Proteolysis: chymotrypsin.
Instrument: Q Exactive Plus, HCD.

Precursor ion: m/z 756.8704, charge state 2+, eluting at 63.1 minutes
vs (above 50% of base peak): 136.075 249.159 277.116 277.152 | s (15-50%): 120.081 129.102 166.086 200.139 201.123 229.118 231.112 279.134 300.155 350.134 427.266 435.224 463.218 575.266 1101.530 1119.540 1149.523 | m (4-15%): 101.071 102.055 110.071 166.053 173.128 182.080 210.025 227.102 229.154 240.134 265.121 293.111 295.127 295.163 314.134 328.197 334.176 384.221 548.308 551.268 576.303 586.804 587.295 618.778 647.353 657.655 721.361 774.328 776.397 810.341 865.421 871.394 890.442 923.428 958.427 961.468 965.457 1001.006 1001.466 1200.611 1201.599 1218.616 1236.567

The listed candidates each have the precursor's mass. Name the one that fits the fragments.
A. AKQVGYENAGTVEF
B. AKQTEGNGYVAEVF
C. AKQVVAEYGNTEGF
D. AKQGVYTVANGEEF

Choose A, AKQVGYENAGTVEF. The number of matched b and y ions is 12 for A, 5 for B, 5 for C and 7 for D.

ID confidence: very high
Assigned peaks:
mz,ion
101.07,imm Q
102.06,imm E
120.08,imm F
136.08,imm Y
166.09,y1
200.14,b2
277.12,y2-H2O
295.13,y2
328.20,b3
350.13,internal GYE
427.27,b4
551.27,b11-H2O^2
647.35,b6
721.36,y13^2
776.40,b7
890.44,b8
961.47,b9
1001.47,b10-NH3
1101.53,b11-H2O
1119.54,b11
1200.61,b12-H2O
1201.60,b12-NH3
1218.62,b12